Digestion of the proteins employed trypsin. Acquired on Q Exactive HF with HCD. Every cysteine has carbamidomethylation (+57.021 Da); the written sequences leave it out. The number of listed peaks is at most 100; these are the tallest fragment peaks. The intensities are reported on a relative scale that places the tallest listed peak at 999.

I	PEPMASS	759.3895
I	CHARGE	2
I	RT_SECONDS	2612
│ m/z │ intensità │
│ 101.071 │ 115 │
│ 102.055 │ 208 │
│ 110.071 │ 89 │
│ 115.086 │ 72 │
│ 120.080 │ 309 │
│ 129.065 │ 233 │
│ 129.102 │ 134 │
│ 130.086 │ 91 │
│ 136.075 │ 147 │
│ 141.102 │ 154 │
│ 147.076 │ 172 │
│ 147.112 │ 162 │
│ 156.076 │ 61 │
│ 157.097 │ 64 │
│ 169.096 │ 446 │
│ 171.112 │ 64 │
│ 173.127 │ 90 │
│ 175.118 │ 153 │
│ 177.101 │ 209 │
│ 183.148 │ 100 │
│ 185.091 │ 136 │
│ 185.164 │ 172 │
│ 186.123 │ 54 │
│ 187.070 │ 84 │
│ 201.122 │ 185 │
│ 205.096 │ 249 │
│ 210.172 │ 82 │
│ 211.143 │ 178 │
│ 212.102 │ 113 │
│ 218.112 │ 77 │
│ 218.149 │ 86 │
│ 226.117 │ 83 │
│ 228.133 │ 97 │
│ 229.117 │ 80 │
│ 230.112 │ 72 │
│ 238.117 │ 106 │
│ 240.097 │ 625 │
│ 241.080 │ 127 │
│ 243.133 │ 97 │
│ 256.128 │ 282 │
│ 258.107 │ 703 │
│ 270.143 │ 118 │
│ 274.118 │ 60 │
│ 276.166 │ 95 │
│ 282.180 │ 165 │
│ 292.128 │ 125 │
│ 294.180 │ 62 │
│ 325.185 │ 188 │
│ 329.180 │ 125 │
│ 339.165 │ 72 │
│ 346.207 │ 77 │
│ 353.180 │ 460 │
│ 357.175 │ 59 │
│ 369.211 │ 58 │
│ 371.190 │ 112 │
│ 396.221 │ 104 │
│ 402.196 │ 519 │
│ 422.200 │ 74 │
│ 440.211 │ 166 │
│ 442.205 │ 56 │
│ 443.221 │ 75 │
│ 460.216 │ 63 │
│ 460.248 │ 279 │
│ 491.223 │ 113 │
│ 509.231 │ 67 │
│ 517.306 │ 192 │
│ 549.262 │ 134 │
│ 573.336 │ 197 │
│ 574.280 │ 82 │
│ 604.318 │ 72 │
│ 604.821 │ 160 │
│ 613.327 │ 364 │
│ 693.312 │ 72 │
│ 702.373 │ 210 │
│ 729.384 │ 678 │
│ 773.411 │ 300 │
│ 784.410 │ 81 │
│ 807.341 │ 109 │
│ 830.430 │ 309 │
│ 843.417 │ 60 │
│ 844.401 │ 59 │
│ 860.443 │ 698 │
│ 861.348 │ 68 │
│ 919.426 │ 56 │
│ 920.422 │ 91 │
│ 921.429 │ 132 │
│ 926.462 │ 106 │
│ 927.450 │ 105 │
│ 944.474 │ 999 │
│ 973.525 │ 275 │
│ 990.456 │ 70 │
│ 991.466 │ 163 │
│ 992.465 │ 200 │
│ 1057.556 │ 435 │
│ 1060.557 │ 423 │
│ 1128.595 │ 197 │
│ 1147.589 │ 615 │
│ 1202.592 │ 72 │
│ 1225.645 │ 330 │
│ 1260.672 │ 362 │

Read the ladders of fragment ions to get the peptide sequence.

Given a precursor m/z of 759.3895 and a charge of 2+, the neutral mass equals 1516.764 Da.

y ladder from the C-terminus, baseline water + proton = 19.018:
y1 147.112: +128.094 = K
y2 218.149: +71.037 = A
y3 346.207: +128.058 = Q
y4 460.248: +114.041 = N
y5 573.336: +113.088 = L/I
y6 702.373: +129.037 = E
y7 773.411: +71.038 = A
y8 860.443: +87.032 = S
y9 973.525: +113.082 = L/I
y10 1060.557: +87.032 = S
y11 1147.589: +87.032 = S
y12 1260.672: +113.083 = L/I
MH+ exceeds the last y ion by 257.10, corresponding to maybe A + W, or C(+57.02) + P, or E + Q; order not shown

b ladder, starting at 1.007 for a proton, read from the N-terminus:
b2 258.107: +257.100 = maybe A + W, or C(+57.02) + P, or E + Q; order not shown
b3 371.190: +113.083 = L/I

That gives (257.100 Da)LSSLSAELNQAK; these steps do not settle the rest. Any L could be I.

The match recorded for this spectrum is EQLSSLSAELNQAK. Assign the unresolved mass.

257.100 Da is EQ, whose residues add up to 257.101.
The whole peptide comes to 1516.773 Da, against 1516.764 measured.

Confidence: very strong
Annotated peaks:
y1: 147.112
y2: 218.149
y3: 346.207
y4: 460.248
y5: 573.336
y6: 702.373
y7: 773.411
y8: 860.443
y9: 973.525
y10: 1060.557
y11: 1147.589
y12: 1260.672
b2: 258.107
b3: 371.190
y1-H2O: 129.102
y1-NH3: 130.086
y2-NH3: 201.122
y3-NH3: 329.180
y4-NH3: 443.221
y8-NH3: 843.417
b2-H2O: 240.097
b2-NH3: 241.080
b3-H2O: 353.180
b4-H2O: 440.211
a1: 102.055
a2: 230.112
int. ELN-H2O: 339.165
int. ELN: 357.175
imm(Q): 101.071